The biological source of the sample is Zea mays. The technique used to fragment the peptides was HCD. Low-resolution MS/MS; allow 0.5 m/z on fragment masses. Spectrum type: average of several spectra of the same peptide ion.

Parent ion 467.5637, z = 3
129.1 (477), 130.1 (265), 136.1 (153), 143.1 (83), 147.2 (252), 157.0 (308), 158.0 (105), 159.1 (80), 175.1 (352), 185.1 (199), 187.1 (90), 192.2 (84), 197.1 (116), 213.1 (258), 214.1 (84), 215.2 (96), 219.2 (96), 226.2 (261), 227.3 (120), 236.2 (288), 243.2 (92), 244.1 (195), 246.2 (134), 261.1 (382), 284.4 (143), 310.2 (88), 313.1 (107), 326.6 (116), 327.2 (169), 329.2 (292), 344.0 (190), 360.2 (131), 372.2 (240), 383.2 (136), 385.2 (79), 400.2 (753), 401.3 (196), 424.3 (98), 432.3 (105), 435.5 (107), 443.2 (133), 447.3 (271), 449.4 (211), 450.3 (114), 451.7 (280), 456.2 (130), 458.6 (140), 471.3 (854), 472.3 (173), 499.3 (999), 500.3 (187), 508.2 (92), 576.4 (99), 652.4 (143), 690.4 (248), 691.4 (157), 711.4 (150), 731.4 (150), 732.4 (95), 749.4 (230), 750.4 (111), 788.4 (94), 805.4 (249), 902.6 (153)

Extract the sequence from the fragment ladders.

Charge 3+ and m/z 467.5637 put the neutral mass of the precursor at 1399.669 Da.

y series from the C-terminal end, starting value H2O + H+ (19.018):
y1 147.2: +128.2 = K/Q
y2 261.1: +113.9 = N
y3 360.2: +99.1 = V
y4 447.3: +87.1 = S
y5 576.4: +129.1 = E
y6 690.4: +114.0 = N
y7 805.4: +115.0 = D
Step from the last y ion to MH+: 595.3 = a gap (residues unknown)

Start at 1.007 (a proton) and follow the b series from the N-terminus:
b(n) 329.2: +328.2 = a gap (residues unknown)
b(n) 400.2: +71.0 = A
b(n) 499.3: +99.1 = V
b(n) 711.4: +212.1 = tentatively D + P, or L/I + V, order unknown

Given the precursor mass, the b ion at 499.3 and the y ion at 805.4 break bonds that are 97.0 apart: P

What the steps support is {328.2}AVPDNESVN(K/Q); they leave the rest open.

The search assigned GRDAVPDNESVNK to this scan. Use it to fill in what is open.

- GRD: calculated 328.150, observed 328.2
Calculated mass 1399.669 Da; observed 1399.669 Da.

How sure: 0.99
Fragment ions:
y1-H2O 129.1
y1 147.2
b2-NH3 197.1
y2-H2O 243.2
y2-NH3 244.1
y2 261.1
b3 329.2
y3 360.2
a4 372.2
b4-NH3 383.2
b4 400.2
b4 iso1 401.3
y4 447.3
y8++ 451.7
a5 471.3
b5 499.3
b5 iso1 500.3
y5 576.4
y6 690.4
b7 711.4
y7 805.4